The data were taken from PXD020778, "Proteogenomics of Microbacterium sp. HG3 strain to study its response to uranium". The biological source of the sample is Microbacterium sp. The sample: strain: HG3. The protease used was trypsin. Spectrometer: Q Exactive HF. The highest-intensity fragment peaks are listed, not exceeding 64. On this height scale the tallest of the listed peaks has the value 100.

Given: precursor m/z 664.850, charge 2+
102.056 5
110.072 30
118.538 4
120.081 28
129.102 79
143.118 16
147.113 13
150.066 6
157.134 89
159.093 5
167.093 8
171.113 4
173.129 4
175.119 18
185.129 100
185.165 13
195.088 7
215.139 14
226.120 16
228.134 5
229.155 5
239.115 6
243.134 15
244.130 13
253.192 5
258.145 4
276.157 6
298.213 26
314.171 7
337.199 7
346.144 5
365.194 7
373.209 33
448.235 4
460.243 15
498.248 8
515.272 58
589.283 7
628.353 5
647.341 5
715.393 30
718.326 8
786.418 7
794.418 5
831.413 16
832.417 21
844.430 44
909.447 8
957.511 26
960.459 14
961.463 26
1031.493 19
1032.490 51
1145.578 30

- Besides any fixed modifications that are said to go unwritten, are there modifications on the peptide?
  The answer is no.

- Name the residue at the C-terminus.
  Lysine, i.e. K.

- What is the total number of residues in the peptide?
  It contains 12 residues.

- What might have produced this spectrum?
  - ALLAELEESPEK | very strong

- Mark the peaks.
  {"y1": 147.113, "y2": 276.157, "y3": 373.209, "y4": 460.243, "y5": 589.283, "y6": 718.326, "y7": 831.413, "y8": 960.459, "y9": 1031.493, "b2": 185.129, "b3": 298.213, "y1-H2O": 129.102, "y2-H2O": 258.145, "a2": 157.134, "internal LAE": 314.171, "E immonium": 102.056}
Likely co-fragmented peptide: GLGHTGGTLDKLESIPGWR [z=3] - b2 171.113, y1 175.119, b3 228.134, b4 365.194, y4 515.272, y6 715.393, b9 794.418, y7 844.430, b10 909.447